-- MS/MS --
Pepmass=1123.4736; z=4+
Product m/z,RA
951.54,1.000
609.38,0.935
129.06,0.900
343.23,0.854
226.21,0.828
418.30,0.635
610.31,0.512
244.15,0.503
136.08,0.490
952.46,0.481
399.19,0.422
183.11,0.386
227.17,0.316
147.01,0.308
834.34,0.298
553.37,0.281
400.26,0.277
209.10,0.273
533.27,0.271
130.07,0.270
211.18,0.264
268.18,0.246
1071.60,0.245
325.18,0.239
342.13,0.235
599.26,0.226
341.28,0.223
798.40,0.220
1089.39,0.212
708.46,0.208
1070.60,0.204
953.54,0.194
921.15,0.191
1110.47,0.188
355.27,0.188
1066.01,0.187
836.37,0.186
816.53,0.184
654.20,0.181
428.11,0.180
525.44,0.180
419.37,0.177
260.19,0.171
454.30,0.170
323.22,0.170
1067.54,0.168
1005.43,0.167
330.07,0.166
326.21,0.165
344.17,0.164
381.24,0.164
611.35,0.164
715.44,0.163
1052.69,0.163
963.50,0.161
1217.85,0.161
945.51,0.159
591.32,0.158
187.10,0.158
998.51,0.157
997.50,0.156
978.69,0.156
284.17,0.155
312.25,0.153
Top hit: none found

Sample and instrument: Material from Mus musculus was analysed. Data were collected on Orbitrap Fusion Lumos. Fragments were measured at unit resolution, so match them within 0.5 m/z.